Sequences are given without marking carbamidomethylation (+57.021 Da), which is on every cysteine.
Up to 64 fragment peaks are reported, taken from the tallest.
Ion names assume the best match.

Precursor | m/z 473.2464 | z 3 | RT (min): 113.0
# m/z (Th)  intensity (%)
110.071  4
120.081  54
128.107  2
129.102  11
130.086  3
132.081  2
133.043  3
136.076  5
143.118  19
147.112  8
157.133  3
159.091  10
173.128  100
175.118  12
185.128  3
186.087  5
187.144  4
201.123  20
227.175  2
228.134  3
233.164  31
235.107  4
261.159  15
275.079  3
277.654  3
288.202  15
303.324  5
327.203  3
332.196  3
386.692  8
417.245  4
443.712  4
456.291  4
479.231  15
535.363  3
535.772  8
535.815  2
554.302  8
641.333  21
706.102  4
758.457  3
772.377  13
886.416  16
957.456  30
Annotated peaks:
- immonium H, 110.071
- immonium F, 120.081
- internal-LA-CO, 157.133
- a2, 173.128
- y1, 175.118
- internal-LA, 185.128
- internal-AN, 186.087
- b2, 201.123
- internal-LF-CO, 233.164
- internal-LF, 261.159
- y4^2, 277.654
- y2, 288.202
- internal-FLA, 332.196
- y6^2, 386.692
- y3, 417.245
- y7^2, 443.712
- y8^2, 479.231
- y9^2, 535.772
- y4, 554.302
- y5, 641.333
- y6, 772.377
- y7, 886.416
- y8, 957.456
Peptide matches: {"SLFLANMSHEIR": "confident, 98%"}
Elemental formula: C62H100N18O18S
Calculated monoisotopic mass: 1416.7184 Da
Mass error: -0.7 ppm
Matched intensity: 79%
Cleavages seen: 10 of 11
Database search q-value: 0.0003

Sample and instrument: Sample conditions: organism: microbial mat metagenome (Epsilon- and Gammaproteobacteria); material: filamentous microbial biofilm; setting: shallow-water marine gas vent, about 3 m depth; extract: total protein, Laemmli buffer and urea, in-gel trypsin digest; method: label-free nanoLC-MS/MS, C18, Q Exactive HF, data-dependent acquisition. The enzyme used for digestion was trypsin.